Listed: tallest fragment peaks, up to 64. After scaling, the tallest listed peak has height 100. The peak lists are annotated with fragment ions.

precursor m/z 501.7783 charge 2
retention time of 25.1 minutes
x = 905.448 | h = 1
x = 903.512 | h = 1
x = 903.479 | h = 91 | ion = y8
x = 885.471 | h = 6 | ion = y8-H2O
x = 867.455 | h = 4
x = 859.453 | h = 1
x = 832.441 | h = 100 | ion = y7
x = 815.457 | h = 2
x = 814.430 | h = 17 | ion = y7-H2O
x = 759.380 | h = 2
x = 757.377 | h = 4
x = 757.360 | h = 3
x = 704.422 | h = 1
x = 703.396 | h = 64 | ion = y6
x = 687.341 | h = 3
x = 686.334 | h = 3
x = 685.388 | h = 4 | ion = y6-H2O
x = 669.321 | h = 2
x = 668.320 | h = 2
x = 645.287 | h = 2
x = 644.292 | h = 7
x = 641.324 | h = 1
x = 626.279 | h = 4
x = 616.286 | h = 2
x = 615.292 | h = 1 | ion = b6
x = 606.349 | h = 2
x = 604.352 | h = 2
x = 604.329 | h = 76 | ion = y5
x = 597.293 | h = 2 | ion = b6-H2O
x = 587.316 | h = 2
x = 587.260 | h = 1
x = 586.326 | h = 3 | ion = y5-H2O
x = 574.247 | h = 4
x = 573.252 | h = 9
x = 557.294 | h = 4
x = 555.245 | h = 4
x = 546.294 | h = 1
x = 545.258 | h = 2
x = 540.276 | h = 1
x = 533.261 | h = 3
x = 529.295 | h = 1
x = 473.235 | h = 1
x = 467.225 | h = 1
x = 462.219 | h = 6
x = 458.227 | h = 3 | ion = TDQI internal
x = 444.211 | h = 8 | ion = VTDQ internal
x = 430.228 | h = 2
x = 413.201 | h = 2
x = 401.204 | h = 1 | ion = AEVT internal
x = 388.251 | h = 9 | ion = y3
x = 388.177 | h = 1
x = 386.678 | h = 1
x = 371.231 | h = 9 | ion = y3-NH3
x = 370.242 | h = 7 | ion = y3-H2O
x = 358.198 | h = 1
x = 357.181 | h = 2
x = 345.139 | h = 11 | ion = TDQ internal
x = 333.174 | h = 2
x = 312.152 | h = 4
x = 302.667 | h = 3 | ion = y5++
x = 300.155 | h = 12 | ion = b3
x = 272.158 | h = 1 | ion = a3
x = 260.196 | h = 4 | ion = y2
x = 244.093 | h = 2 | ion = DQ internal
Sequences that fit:
- VAEVTDQIK (99%)
Chemical formula: C43H75N11O16
Monoisotopic mass: 1001.5393 Da
Mass error: +2.7 ppm
Explained intensity: 81%
Bond coverage: 6 of 8
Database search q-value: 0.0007
Organism: Candidatus Lokiarchaeum
Measured neutral mass: 1001.542 Da
Order not fixed by the main ion series: T5-D6, I8-K9

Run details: Sample from Candidatus Lokiarchaeum ossiferum. The sample: material: formaldehyde-crosslinked cell lysate; treatment: anti-Lokiactin antibody pull-down; extract: immunoprecipitation, on-bead digest. The proteins had been digested by trypsin. MS instrument: timsTOF HT.